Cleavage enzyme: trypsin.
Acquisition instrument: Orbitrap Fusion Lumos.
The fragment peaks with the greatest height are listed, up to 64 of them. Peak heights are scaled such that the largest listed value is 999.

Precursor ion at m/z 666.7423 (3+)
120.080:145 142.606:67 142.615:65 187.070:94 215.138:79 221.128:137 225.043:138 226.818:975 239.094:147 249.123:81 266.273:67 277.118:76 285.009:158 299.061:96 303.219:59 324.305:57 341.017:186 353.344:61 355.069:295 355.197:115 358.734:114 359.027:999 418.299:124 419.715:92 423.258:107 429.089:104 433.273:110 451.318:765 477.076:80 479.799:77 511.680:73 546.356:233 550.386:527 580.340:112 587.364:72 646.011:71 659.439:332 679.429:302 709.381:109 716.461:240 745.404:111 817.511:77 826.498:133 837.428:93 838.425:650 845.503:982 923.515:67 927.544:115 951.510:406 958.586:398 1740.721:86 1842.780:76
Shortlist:
1. (+304.21)-LAGIGELITFEVK(+304.21)	0.99
PTMs: a TMTpro tag on the N-terminus and a TMTpro tag on K13 | Chemical formula: C81[13C]14H158N16[15N]4O25 | Monoisotopic mass: 1997.2058 Da | Backbone bonds with an ion: 11 of 12 | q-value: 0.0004 | Observed mass: 1997.205 Da
Peaks accounted for:
| m/z | ion |
|---|---|
| 845.503 | b6 |
| 451.318 | y1 |
| 550.386 | y2 |
| 958.586 | b7 |
| 659.439 | b4 |
| 679.429 | y3 |
| 716.461 | b5 |
| 546.356 | b3 |
| 120.080 | F immonium |
| 826.498 | y4 |
| 418.299 | b1 |
| 927.544 | y5 |
| 817.511 | a6 |